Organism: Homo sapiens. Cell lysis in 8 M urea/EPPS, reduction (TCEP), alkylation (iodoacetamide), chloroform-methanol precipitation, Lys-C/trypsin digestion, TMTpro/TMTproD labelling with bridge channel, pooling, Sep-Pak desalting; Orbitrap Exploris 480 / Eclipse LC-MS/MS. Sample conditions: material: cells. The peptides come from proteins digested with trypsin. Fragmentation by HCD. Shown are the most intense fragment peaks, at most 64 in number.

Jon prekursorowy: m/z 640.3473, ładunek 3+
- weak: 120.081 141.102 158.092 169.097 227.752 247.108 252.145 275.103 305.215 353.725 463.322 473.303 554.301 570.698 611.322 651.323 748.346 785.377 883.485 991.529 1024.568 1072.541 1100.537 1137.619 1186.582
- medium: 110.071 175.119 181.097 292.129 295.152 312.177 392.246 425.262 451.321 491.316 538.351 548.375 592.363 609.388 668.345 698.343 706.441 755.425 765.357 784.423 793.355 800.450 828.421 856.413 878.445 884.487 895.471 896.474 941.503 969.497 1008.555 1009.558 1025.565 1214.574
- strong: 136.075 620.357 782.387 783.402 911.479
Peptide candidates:
1. (+304.21)-SVEYQLLNGGELHR (prob. 0.99)
Modifications: a TMTpro tag on the N-terminus
Calculated monoisotopic mass: 1918.0233 Da
Precursor error: -1.7 ppm
Bond coverage: 12 of 13
Observed mass: 1918.020 Da
Interpreted peaks: 620.357 [b3] | 136.075 [immonium Y] | 782.387 [y7] | 911.479 [b5] | 175.119 [y1] | 491.316 [b2] | 668.345 [y6] | 895.471 [y8] | 110.071 [immonium H] | 1009.558 [y9+i] | 392.246 [b1] | 292.129 [internal YQ] | 1008.555 [y9] | 765.357 [y7-17] | 425.262 [y3] | 592.363 [a3] | 312.177 [y2] | 295.152 [y2-17] | 878.445 [y8-17] | 1025.565 [b6+i] | 305.215 [whole tag] | 611.322 [y5] | 1024.568 [b6] | 883.485 [a5] | 463.322 [a2] | 991.529 [y9-17] | 158.092 [y1-17] | 473.303 [b2-18] | 554.301 [y4] | 651.323 [y6-17]